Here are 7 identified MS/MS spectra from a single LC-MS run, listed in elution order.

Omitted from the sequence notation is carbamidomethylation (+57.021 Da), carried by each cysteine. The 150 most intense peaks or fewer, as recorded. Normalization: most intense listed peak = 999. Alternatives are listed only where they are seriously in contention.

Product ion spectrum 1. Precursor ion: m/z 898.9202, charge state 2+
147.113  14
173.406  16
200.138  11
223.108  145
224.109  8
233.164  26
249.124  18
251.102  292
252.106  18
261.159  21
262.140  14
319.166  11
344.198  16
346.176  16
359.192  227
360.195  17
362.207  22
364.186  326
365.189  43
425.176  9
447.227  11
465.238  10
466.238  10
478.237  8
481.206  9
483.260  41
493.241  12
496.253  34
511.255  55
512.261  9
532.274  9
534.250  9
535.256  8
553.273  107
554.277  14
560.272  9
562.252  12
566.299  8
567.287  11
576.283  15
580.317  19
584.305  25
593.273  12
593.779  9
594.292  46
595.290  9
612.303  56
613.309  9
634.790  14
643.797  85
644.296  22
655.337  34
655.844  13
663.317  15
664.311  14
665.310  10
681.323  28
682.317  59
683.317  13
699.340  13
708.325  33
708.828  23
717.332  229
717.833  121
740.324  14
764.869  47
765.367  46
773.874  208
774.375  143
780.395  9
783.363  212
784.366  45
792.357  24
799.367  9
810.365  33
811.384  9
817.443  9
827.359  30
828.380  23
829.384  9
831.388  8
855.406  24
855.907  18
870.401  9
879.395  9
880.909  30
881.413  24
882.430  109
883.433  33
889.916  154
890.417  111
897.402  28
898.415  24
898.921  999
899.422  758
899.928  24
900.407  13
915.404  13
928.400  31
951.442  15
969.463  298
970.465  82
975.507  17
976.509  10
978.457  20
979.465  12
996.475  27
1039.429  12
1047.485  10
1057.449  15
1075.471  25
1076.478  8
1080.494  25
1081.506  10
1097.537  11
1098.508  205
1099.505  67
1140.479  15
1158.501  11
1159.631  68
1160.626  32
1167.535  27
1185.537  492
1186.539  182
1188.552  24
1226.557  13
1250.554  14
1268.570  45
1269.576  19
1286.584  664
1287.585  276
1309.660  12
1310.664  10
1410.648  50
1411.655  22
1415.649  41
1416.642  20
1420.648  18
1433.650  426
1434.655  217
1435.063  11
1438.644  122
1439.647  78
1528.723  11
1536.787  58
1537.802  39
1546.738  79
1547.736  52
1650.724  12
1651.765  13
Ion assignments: 147.113 y1 +K, 262.140 y2 +D, 359.192 y3 +P, 496.253 y4 +H, 553.273 y5 +G, 682.317 y6 +E, 783.363 y7 +T, 882.430 y8 +V, 969.463 y9 +S, 1098.508 y10 +E, 1185.537 y11 +S, 593.273 y11++, 1286.584 y12 +T, 643.797 y12++, 1433.650 y13 +F, 717.332 y13++, 1546.738 y14 +L, 773.874 y14++, 855.406 y15++ +Y, 251.102 b2 +SY, 364.186 b3 +L, 511.255 b4 +F, 612.303 b5 +T, 699.340 b6 +S, 828.380 b7 +E, 915.404 b8 +S, 1438.644 b13, 1650.724 b15 +PD, 478.237 y4-H2O, 664.311 y6-H2O, 1080.494 y10-H2O, 1167.535 y11-H2O, 1268.570 y12-H2O, 634.790 y12-H2O++, 1415.649 y13-H2O, 708.325 y13-H2O++, 1528.723 y14-H2O, 764.869 y14-H2O++, 346.176 b3-H2O, 493.241 b4-H2O, 594.292 b5-H2O, 681.323 b6-H2O, 810.365 b7-H2O, 996.475 b9-H2O, 1226.557 b11-H2O, 1420.648 b13-H2O, 223.108 a2, 483.260 a4, 584.305 a5, 1410.648 a13, 889.916 p-H2O++, 898.921 p++, 233.164 int(LF-CO), 249.124 int(FT), 261.159 int(LF), 344.198 int(LFT-H2O), 362.207 int(LFT), 425.176 int(TEGH), 224.109 a2 iso1, 252.106 b2 iso1, 360.195 y3 iso1, 365.189 b3 iso1, 512.261 b4 iso1, 554.277 y5 iso1, 593.779 y11++ iso1, 595.290 b5-H2O iso1, 613.309 b5 iso1, 644.296 y12++ iso1, 665.310 y6-H2O iso1, 683.317 y6 iso1, 708.828 y13-H2O++ iso1, 717.833 y13++ iso1, 765.367 y14-H2O++ iso1, 774.375 y14++ iso1, 784.366 y7 iso1, 829.384 b7 iso1, 855.907 y15++ iso1, 883.433 y8 iso1, 890.417 p-H2O++ iso1, 899.422 p++ iso1, 899.928 p++ iso2, 970.465 y9 iso1, 1081.506 y10-H2O iso1, 1099.505 y10 iso1, 1186.539 y11 iso1, 1269.576 y12-H2O iso1, 1287.585 y12 iso1, 1411.655 a13 iso1, 1416.642 y13-H2O iso1, 1434.655 y13 iso1, 1439.647 b13 iso1, 1547.736 y14 iso1
Putative peptide: SYLFTSESVTEGHPDK
Confidence in the match: firm
Bonds covered: 15 of 15
Protein: S-adenosylmethionine synthase (metK, A0A0D8FST6)
Residues: 3-18
Protein's organism: Ferrimicrobium acidiphilum
Order not shown by the fragments: none

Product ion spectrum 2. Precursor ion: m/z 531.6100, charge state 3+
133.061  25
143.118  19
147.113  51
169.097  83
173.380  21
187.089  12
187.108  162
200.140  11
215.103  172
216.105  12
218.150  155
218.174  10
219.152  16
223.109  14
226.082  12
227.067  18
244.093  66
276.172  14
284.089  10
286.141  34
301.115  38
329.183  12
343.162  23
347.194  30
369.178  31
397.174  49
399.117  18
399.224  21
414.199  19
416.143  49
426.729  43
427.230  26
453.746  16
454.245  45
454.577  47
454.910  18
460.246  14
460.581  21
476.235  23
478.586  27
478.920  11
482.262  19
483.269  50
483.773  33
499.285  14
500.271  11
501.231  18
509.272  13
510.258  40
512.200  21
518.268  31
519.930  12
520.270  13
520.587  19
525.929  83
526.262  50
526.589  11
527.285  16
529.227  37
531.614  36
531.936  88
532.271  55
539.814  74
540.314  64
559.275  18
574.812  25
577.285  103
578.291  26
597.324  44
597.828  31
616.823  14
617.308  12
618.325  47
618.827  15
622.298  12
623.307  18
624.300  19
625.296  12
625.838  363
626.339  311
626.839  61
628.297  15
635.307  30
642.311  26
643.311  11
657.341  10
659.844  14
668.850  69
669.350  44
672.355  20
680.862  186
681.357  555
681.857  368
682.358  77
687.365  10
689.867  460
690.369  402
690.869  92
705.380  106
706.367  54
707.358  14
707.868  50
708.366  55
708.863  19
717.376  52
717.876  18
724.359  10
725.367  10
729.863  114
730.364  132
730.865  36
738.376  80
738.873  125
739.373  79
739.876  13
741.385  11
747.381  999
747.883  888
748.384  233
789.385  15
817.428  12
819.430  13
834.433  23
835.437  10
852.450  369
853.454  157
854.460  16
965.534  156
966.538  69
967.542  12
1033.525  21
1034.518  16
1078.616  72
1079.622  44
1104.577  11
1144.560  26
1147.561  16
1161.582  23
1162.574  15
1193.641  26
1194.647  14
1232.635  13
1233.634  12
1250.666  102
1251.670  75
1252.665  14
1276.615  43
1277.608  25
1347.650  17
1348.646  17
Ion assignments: 147.113 y1 +K, 218.150 y2 +A, 347.194 y3 +E, 476.235 y4 +E, 577.285 y5 +T, 705.380 y6 +K, 852.450 y7 +F, 426.729 y7++, 965.534 y8 +I, 483.269 y8++, 1078.616 y9 +L, 539.814 y9++, 1193.641 y10 +D, 597.324 y10++, 1250.666 y11 +G, 625.838 y11++, 689.867 y12++ +Q, 460.246 y12+++, 747.381 y13++ +D, 215.103 b2 +VD, 343.162 b3 +Q, 628.297 b6 +GDL, 741.385 b7 +I, 200.140 y2-H2O, 329.183 y3-H2O, 559.275 y5-H2O, 687.365 y6-H2O, 834.433 y7-H2O, 680.862 y12-H2O++, 681.357 y12-NH3++, 738.376 y13-H2O++, 738.873 y13-NH3++, 724.359 b7-NH3, 187.108 a2, 531.614 p+++, 244.093 int(DQ), 276.172 int(FK), 286.141 int(GDL), 301.115 int(DQG), 399.224 int(GDLI), 414.199 int(QGDL), 416.143 int(DQGD), 216.105 b2 iso1, 219.152 y2 iso1, 427.230 y7++ iso1, 460.581 y12+++ iso1, 483.773 y8++ iso1, 540.314 y9++ iso1, 578.291 y5 iso1, 597.828 y10++ iso1, 626.339 y11++ iso1, 626.839 y11++ iso2, 681.857 y12-NH3++ iso1, 682.358 y12-NH3++ iso2, 690.369 y12++ iso1, 690.869 y12++ iso2, 739.373 y13-NH3++ iso1, 739.876 y13-NH3++ iso2, 747.883 y13++ iso1, 748.384 y13++ iso2, 835.437 y7-H2O iso1, 853.454 y7 iso1, 854.460 y7 iso2, 966.538 y8 iso1, 967.542 y8 iso2, 1079.622 y9 iso1, 1194.647 y10 iso1, 1251.670 y11 iso1, 1252.665 y11 iso2
Putative peptide: VDQGDLIFKTEEAK
Confidence in the match: firm
Bonds covered: 13 of 13
Protein: Protein translocase subunit SecA (secA, A0A0D8FVV7)
Residues: 402-415
Protein's organism: Ferrimicrobium acidiphilum
Order not shown by the fragments: none

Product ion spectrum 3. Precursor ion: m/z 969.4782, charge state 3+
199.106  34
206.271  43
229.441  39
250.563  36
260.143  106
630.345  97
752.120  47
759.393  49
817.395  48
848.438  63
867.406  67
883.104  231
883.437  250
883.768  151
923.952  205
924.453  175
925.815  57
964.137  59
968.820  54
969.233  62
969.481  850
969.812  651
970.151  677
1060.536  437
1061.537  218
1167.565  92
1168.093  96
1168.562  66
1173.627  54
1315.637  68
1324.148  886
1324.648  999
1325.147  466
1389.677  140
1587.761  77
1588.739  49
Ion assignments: 630.345 y6, 848.438 y8 +FA, 1060.536 y10 +PD, 1173.627 y11 +I, 1389.677 y13 +TD, 759.393 y14++ +K, 1167.565 y21++, 1324.148 y24++ +PTD, 883.104 y24+++, 260.143 b2 +MK, 817.395 b7, 867.406 b15++, 923.952 b16++ +I, 1315.637 y24-NH3++, 969.481 p+++, 199.106 int(PT), 883.437 y24+++ iso1, 883.768 y24+++ iso2, 924.453 b16++ iso1, 969.812 p+++ iso1, 970.151 p+++ iso2, 1061.537 y10 iso1, 1324.648 y24++ iso1, 1325.147 y24++ iso2
Putative peptide: MKPTDMLDQESLKTDIPDFAPGDTLK
Confidence in the match: good
Bonds covered: 9 of 25
Protein: Large ribosomal subunit protein bL19 (rplS, A0A0D8FVM7)
Residues: 1-26
Protein's organism: Ferrimicrobium acidiphilum
Order not shown by the fragments: M1-K2, P3-D5, M6-L7, D8-L12, T14-D15, P17-D18, F19-A20, P21-K26

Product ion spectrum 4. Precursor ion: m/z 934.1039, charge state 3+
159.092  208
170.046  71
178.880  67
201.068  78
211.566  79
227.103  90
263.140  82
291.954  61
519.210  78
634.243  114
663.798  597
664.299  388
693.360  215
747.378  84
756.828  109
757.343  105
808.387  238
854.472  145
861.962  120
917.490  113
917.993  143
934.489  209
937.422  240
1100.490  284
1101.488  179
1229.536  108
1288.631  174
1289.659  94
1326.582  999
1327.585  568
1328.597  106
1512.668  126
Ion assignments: 693.360 y7, 808.387 y8 +D, 937.422 y9 +E, 1100.490 y10 +Y, 1229.536 y11 +E, 1326.582 y12 +P, 663.798 y12++, 1512.668 y13 +W, 756.828 y13++, 854.472 b8, 1288.631 b12, 227.103 int(PE), 519.210 int(PEYE), 634.243 int(PEYED), 159.092 imm W, 664.299 y12++ iso1, 1101.488 y10 iso1, 1327.585 y12 iso1, 1328.597 y12 iso2
Putative peptide: VLDQVLGESAFEWPEYEDGSSVSTR
Confidence in the match: good
Bonds covered: 8 of 24
Protein: Transketolase (tkt1, A0A0D8FXP6)
Residues: 339-363
Protein's organism: Ferrimicrobium acidiphilum
Order not shown by the fragments: V1-E8, S9-E12, G19-R25

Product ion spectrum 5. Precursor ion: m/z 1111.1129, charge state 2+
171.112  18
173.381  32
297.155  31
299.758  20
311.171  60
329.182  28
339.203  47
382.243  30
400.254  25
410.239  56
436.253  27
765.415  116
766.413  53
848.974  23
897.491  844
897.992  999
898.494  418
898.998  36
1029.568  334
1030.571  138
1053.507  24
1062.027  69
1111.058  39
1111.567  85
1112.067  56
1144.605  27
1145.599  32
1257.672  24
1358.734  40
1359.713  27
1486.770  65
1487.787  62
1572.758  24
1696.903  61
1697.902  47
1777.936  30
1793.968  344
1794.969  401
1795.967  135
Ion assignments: 1029.568 y11, 1144.605 y12 +D, 1257.672 y13 +L, 1358.734 y14 +T, 1486.770 y16 +GA, 1696.903 y18 +PL, 848.974 y18++, 1793.968 y19 +P, 897.491 y19++, 171.112 b2 +GI, 329.182 b4 +AS, 311.171 b4-H2O, 410.239 b5-H2O, 339.203 int(PLGA), 436.253 int(PPLGA), 897.992 y19++ iso1, 898.494 y19++ iso2, 898.998 y19++ iso3, 1030.571 y11 iso1, 1145.599 y12 iso1, 1697.902 y18 iso1, 1794.969 y19 iso1, 1795.967 y19 iso2
Putative peptide: GIASVPPLGATLDPATGALSIGSR
Confidence in the match: good
Bonds covered: 9 of 23
Protein: Acyl-homoserine lactone acylase QuiP (quiP, A0A0D8FX35)
Residues: 26-49
Protein's organism: Ferrimicrobium acidiphilum
Order not shown by the fragments: G1-I2, A3-S4, P7-L8, G9-A10, P14-R24

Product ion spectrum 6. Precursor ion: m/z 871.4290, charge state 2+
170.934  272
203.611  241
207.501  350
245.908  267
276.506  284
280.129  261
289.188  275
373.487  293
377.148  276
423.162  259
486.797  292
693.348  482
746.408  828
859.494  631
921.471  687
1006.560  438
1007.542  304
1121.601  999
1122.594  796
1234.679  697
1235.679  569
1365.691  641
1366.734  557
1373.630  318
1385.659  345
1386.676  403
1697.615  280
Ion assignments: 289.188 y3 +AAK, 746.408 y8, 859.494 y9 +L, 1006.560 y10 +F, 1121.601 y11 +D, 1234.679 y12 +L, 1365.691 y13 +M, 377.148 b4, 1235.679 y12 iso1
Putative peptide: SAAM(ox)MLDFLGDTAIAAK
Confidence in the match: good
Alternatives: SAAMM(ox)LDFLGDTAIAAK, speculative
Bonds covered: 7 of 16
Protein: 3-isopropylmalate dehydrogenase (leuB, A0A0D8FWL2)
Residues: 295-311
Protein's organism: Ferrimicrobium acidiphilum
Order not shown by the fragments: S1-M4, G10-I14, A15-K17

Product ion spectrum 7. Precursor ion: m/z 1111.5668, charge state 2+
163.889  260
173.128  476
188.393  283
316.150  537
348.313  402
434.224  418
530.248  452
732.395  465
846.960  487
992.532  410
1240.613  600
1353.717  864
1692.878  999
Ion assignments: 434.224 y4, 732.395 y7 +AQV, 992.532 y9 +FL, 1240.613 y11 +TM(ox), 1353.717 y12 +L, 1692.878 y15 +PLE, 846.960 y15++, 316.150 b3 +SID, 530.248 b5 +VD, 173.128 a2
Putative peptide: SIDVDPLELTM(ox)FLAQVATDK
Confidence in the match: good
Bonds covered: 7 of 19
Protein: Ribosomal silencing factor RsfS (rsfS, A0A0D8FYF7)
Residues: 27-46
Protein's organism: Ferrimicrobium acidiphilum
Order not shown by the fragments: S1-D3, V4-D5, P6-E8, T10-M11, F12-L13, A14-V16, A17-K20

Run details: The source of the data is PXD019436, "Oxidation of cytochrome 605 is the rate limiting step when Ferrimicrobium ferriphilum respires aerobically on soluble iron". The origin of the sample is Ferrimicrobium acidiphilum DSM 19497. Experimental condition: strain: DSM 19497; material: cells. The digest was prepared with trypsin. Instrument used: Orbitrap Fusion. Fragmentation used: HCD.